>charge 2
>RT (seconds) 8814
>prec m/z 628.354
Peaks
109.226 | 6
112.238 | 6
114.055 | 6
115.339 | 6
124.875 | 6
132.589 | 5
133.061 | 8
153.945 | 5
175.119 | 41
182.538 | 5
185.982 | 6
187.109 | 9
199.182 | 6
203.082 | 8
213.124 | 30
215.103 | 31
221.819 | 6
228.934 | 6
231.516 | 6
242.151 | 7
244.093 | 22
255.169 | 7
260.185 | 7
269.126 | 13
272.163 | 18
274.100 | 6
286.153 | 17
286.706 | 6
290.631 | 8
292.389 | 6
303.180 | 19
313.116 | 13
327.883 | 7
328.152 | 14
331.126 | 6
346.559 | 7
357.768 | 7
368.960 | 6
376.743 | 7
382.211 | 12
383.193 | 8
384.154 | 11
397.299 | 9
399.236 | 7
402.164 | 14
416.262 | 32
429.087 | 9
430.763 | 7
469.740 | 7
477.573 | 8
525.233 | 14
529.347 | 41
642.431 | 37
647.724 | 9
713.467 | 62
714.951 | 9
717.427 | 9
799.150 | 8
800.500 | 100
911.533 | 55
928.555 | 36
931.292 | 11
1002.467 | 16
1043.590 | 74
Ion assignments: y1 175.119, y2 303.180, y3 416.262, y4 529.347, y5 642.431, y6 713.467, y7 800.500, y8 928.555, y9 1043.590, b1 114.055, b2 213.124, b3 328.152, y2-NH3 286.153, y3-NH3 399.236, y8-NH3 911.533, b5-H2O 525.233, internal VD-CO 187.109, internal VD 215.103, internal LQ 242.151, internal DQ 244.093, internal SAL 272.163, internal DQS-H2O 313.116, internal DQS 331.126, internal DQSA 402.164
Peptide matches:
1. [+42.0106]-AVDQSALLLQR (0.99)
Chemical formula: C54H94N16O18
Calculated monoisotopic mass: 1254.6932 Da
Explained intensity: 70%
Bond coverage: 10 of 10
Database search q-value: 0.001
Source protein: E2 ubiquitin-conjugating enzyme (MGAL_10B002787, A0A8B6FEV1)
Location: 2-12
Taxon: Mytilus galloprovincialis
Measured neutral mass: 1254.693 Da
Residues whose order the peaks leave open: none

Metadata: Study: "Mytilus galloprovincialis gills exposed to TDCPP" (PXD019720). Organism: Mytilus galloprovincialis. Sample details: run type: fraction series; material: gills; mixed conditions: control, solvent control (acetone) and TDCPP 10 µg/L at 7 and 28 days; extract: high pH reversed-phase peptide fraction; fraction: fraction 2. Peptides were produced with trypsin as the protease. The data come from LTQ Orbitrap Elite.